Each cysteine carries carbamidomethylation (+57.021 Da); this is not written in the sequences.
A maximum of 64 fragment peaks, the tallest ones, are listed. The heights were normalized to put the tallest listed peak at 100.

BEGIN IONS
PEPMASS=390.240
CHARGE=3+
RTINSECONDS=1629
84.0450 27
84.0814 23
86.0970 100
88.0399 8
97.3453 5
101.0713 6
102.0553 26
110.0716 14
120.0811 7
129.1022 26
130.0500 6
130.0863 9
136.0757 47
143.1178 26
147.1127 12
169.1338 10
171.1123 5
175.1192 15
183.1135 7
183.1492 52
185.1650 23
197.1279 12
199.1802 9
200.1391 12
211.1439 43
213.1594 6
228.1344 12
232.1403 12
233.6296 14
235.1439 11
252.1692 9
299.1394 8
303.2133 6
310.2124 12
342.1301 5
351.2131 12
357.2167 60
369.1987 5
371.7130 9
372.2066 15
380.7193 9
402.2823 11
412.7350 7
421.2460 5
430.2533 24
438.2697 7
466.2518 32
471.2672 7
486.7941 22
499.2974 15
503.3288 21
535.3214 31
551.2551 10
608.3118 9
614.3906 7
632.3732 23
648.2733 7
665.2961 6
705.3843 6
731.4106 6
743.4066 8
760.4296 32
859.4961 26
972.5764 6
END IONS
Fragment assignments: 147.11 y1; 303.21 y2; 402.28 y3; 503.33 y4; 252.17 y4(2+); 632.37 y5; 760.43 y6; 380.72 y6(2+); 859.50 y7; 430.25 y7(2+); 972.58 y8; 486.79 y8(2+); 535.32 y9(2+); 357.22 y9(3+); 197.13 b2; 310.21 b3; 129.10 y1-H2O; 130.09 y1-NH3; 743.41 y6-NH3; 371.71 y6-H2O(2+); 372.21 y6-NH3(2+); 421.25 y7-H2O(2+); 169.13 a2; 438.27 PLVQ internal; 84.05 imm(E-H2O); 84.08 imm(K-NH3); 86.10 imm(L/I); 101.07 imm(Q); 102.06 imm(E)
Interpretation: VPLVQETVRK, probability 99%
Modified residues: none | Order taken from the database: none

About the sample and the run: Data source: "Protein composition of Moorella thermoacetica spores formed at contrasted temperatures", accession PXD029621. Organism: Moorella thermoacetica ATCC 39073. The study asks how sporulation temperature affects the structure and protein composition of Moorella thermoacetica spores. Spores were produced at the optimal (55 °C) or low-limit (45 °C) temperature, and total spore protein extracts were compared by label-free shotgun proteomics on three biological replicates per temperature. The protein sample was treated with trypsin for digestion. Fragmentation by HCD; spectra measured on Exactive Plus.